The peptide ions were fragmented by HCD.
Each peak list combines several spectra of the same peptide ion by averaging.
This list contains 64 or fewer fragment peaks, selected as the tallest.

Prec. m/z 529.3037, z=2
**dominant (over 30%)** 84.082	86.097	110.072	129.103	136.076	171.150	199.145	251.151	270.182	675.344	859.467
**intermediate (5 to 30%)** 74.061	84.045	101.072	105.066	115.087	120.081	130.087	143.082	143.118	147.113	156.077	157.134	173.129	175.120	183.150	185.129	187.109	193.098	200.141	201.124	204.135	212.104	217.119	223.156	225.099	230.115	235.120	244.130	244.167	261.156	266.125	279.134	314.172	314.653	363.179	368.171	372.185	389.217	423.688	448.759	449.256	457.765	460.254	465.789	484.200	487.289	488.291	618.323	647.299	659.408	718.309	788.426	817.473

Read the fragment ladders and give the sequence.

From precursor m/z 529.3037 and charge 2+, the neutral mass comes to 1056.593 Da.

The y series is read from the C-terminus and starts from water plus a proton (19.018):
y1 147.113: +128.095 = K
y2 261.156: +114.043 = N
y3 389.217: +128.061 = Q
y4 460.254: +71.037 = A
y6 618.323: +158.069 = perhaps A + S, or G + T (order unknown)
y7 675.344: +57.021 = G
y8 788.426: +113.082 = L/I
y9 859.467: +71.041 = A
The whole peptide (MH+) lies 198.13 above the last y ion, matching maybe V + V

b ladder as read from the N-terminus, with a proton (1.007) as the base:
b2 199.145: +198.138 = maybe V + V
b3 270.182: +71.037 = A

Result: [gap 198.138]ALG[gap 158.069]AQNK, incomplete where a mass is shown. L = Leu or Ile.

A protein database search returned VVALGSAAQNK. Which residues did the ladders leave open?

198.138 Da is VV, whose residues add up to 198.137.
158.069 Da is SA, whose residues add up to 158.069.
Whole peptide: calculated 1056.593 Da, measured 1056.593.

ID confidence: 0.99
Fragment ions:
147.113 y(1)
261.156 y(2)
389.217 y(3)
460.254 y(4)
618.323 y(6)
675.344 y(7)
788.426 y(8)
859.467 y(9)
199.145 b(2)
270.182 b(3)
129.103 y(1)-H2O
130.087 y(1)-NH3
244.130 y(2)-NH3
372.185 y(3)-NH3
171.150 a(2)
212.104 internal-SAA-H2O
230.115 internal-SAA
84.045 Imm-Q-NH3
84.082 Imm-K-NH3
86.097 Imm-L/I
101.072 Imm-Q